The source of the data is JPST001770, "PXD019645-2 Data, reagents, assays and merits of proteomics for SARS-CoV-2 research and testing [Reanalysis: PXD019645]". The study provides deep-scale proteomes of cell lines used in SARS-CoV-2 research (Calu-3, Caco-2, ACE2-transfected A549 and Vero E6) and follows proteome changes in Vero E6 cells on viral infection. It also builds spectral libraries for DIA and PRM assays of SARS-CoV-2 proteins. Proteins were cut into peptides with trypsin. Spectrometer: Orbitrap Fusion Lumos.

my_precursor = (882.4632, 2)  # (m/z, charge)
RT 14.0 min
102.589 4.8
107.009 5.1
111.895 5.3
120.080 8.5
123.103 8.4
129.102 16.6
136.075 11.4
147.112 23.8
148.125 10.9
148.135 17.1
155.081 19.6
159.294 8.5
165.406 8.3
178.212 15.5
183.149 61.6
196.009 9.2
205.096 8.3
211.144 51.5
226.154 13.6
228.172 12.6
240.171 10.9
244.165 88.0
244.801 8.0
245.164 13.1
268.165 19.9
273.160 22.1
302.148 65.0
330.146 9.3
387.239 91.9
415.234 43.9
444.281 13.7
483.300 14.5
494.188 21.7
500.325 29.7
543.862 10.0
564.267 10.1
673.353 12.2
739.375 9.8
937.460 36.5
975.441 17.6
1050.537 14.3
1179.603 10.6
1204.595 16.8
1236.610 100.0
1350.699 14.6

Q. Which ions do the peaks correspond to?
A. 147.112 (y1+); 244.165 (y2+); 444.281 (y4+); 673.353 (y6+); 937.460 (y8+); 1050.537 (y9+); 1236.610 (y11+); 205.096 (b2+); 302.148 (b3+); 415.234 (b4+); 129.102 (y1-H2O+); 226.154 (y2-H2O+); 387.239 (a4+); 155.081 (internal-GP); 183.149 (internal-PL-CO); 211.144 (internal-PL); 268.165 (internal-GPL); 494.188 (internal-YTND); 120.080 (immonium F); 136.075 (immonium Y)

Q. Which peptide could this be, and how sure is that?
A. FGPLIGEIYTNDTVPK - 99%